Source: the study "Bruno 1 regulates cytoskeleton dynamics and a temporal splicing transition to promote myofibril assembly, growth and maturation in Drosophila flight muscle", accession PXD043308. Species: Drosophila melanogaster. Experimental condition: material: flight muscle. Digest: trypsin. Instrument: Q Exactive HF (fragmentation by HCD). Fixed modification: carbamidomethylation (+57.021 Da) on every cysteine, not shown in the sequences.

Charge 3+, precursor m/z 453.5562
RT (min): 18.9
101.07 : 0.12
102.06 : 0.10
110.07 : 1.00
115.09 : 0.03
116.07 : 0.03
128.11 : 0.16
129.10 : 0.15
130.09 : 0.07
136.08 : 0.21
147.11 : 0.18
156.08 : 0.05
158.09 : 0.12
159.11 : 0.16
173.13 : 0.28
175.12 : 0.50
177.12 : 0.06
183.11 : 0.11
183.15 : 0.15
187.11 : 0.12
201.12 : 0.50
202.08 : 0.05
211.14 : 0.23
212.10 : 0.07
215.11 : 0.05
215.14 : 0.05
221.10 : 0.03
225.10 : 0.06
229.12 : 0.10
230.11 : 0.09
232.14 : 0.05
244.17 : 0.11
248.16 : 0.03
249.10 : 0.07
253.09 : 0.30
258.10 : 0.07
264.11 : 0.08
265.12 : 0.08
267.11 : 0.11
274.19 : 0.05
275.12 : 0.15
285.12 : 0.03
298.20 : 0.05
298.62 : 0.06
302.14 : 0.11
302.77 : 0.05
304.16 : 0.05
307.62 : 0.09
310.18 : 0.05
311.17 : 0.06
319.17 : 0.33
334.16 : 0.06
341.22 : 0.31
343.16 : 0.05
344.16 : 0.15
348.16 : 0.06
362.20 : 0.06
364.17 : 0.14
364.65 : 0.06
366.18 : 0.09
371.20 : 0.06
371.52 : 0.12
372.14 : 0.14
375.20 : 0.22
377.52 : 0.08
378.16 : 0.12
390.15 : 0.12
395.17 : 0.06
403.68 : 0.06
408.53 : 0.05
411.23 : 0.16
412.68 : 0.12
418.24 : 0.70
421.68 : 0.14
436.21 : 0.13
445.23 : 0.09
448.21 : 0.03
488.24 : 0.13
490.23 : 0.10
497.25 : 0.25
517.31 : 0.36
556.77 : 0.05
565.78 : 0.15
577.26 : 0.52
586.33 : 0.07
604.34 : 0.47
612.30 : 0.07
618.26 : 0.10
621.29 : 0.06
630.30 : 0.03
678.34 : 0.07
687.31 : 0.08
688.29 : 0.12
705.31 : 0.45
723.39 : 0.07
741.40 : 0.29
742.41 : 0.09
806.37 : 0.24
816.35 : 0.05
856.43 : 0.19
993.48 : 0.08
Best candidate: VEHHDHSVVSGR
Confidence in the match: 0.99
Chemical formula: C56H87N21O19
Precursor mass error: -1.4 ppm
Bond coverage: 11 of 11
Assignments: imm E at 102.06, imm H at 110.07, y1-NH3 at 158.09, int. SV-CO at 159.11, y1 at 175.12, int. SV at 187.11, a2 at 201.12, y2-NH3 at 215.11, int. HS at 225.10, b2 at 229.12, y2 at 232.14, int. EH-H2O at 249.10, int. HD at 253.09, int. EH at 267.11, int. HH at 275.12, y3-NH3 at 302.14, y3 at 319.17, y7-H2O++ at 362.20, b3 at 366.18, y7++ at 371.20, y10+++ at 377.52, b6++ at 378.16, int. HHD at 390.15, b7-H2O++ at 412.68, y4 at 418.24, b7++ at 421.68, y9-H2O++ at 488.24, y9++ at 497.25, y5 at 517.31, y10-H2O++ at 556.77, y10++ at 565.78, y6-H2O at 586.33, y6 at 604.34, b5 at 618.26, y11-H2O++ at 621.29, y11++ at 630.30, y7-H2O at 723.39, y7 at 741.40, y8 at 856.43, y9 at 993.48